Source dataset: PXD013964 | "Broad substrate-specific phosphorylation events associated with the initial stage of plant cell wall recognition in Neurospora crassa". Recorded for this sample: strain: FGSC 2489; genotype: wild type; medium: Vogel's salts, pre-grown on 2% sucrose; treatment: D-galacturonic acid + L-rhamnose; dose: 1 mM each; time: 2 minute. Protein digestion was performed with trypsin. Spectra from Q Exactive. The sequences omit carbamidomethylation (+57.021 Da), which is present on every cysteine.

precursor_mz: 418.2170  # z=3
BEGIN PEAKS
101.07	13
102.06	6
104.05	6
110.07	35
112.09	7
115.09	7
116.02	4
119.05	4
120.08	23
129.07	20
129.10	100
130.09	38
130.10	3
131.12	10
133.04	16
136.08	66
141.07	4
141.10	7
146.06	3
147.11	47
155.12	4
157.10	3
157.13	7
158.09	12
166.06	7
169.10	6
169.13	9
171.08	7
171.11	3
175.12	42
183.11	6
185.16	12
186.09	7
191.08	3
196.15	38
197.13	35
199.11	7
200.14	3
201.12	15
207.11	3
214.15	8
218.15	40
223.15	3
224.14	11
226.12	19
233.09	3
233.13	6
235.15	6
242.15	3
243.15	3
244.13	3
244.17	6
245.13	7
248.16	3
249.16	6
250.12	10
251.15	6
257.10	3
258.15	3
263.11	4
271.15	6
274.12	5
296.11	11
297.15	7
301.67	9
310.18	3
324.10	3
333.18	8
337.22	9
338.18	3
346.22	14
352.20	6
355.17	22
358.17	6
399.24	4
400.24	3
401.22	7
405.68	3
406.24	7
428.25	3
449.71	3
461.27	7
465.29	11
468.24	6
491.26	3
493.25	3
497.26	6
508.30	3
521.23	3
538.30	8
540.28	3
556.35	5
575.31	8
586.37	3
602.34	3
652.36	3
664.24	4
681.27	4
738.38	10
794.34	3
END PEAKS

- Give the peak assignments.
  101.07 a(1), 129.10 y(1)-H2O, 130.09 y(1)-NH3, 133.04 imm C(cam), 136.08 imm Y, 147.11 y(1), 200.14 y(2)-H2O, 201.12 y(2)-NH3, 214.15 a(2), 218.15 y(2), 224.14 b(2)-H2O, 242.15 b(2), 333.18 y(3), 337.22 b(3)-H2O, 358.17 internal NKD, 449.71 y(7)^2+, 461.27 y(4), 497.26 b(4)-H2O, 521.23 internal YNKD, 575.31 y(5), 738.38 y(6)

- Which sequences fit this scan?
  1) QILCYNKDAK | confident

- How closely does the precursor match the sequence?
  The calculated m/z equals 418.2167; accordingly, the error equals +0.8 ppm.

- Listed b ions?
  b2.

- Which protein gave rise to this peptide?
  Fatty acid synthase subunit alpha (cel-1, V5IMT9), residues 77 to 86.